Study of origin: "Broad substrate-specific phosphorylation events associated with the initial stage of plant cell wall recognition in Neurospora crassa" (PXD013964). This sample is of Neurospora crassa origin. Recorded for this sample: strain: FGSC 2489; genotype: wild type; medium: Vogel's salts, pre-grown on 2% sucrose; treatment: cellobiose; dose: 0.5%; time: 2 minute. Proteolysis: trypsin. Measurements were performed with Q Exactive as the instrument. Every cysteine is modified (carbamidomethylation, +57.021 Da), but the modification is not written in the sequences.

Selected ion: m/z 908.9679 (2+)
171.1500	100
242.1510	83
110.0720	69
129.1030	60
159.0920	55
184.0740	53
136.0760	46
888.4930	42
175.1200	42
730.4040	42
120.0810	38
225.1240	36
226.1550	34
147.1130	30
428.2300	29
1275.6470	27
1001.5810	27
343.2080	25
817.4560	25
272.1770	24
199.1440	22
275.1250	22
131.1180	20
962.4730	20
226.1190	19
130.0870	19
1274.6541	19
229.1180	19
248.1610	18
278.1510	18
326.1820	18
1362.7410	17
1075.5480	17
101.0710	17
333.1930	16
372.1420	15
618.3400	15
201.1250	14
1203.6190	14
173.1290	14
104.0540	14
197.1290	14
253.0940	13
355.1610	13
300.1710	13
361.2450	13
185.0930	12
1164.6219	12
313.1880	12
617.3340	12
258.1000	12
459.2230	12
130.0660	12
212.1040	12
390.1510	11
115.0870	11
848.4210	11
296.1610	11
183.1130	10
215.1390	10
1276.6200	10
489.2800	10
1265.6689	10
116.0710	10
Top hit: [Acetyl]-SLDPPTYLASLQSNIR, probability 90%
Mods: acetylation on the N-terminus
Elemental formula: C80H129N21O27
Mass error: -8.5 ppm
Share of listed intensity explained: 26%
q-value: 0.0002
Neutral mass: 1815.921 Da
Annotated peaks:
- 101.0710: immonium Q
- 136.0760: immonium Y
- 175.1200: y1+
- 215.1390: a2+
- 225.1240: b2-H2O+
- 278.1510: PPT-H2O internal
- 296.1610: PPT internal
- 459.2230: PPTY internal
- 489.2800: y4+
- 617.3340: y5+
- 730.4040: y13++
- 817.4560: y7+
- 888.4930: y8+
- 1001.5810: y9+
- 1164.6219: y10+
- 1265.6689: y11+
- 1362.7410: y12+